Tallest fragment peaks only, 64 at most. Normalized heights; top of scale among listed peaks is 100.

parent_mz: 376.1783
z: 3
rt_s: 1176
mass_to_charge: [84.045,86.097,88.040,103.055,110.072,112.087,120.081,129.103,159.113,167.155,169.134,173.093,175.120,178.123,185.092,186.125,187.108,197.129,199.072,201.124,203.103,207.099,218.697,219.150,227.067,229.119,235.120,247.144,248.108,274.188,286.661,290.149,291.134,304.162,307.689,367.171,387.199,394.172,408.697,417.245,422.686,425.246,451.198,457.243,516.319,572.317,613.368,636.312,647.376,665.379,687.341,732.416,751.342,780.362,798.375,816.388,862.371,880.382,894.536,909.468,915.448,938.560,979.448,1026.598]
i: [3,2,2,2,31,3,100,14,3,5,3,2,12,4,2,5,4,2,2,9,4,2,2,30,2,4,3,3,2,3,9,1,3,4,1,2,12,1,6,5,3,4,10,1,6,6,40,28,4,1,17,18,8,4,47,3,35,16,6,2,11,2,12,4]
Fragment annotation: y1 175.12, y2 304.16, y3 451.20, y4(2+) 290.15, y5 636.31, y6 751.34, y7 880.38, y8 979.45, b2 247.14, y3-64 387.20, y5-64 572.32, y6-64 687.34, y6-18(2+) 367.17, y7-64 816.39, y7-18 862.37, y8-64 915.45, a2 219.15, internal GK 186.13, internal VE-28 201.12, internal VE 229.12, imm(E-18) 84.05, imm(D) 88.04, imm(R-17) 112.09, imm(F) 120.08
First choice: FVEDGKM(+15.99)ER
Match probability: 99%
Modifications: oxidation on M7
Elemental formula: C47H75N13O17S
Monoisotopic mass: 1125.5125 Da
Precursor mass error: +0.5 ppm
Species: Homo sapiens

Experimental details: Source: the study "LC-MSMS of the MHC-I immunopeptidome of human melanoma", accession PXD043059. The sample was taken from Homo sapiens. Protease digestion: not performed. The spectra were recorded on orbitrap.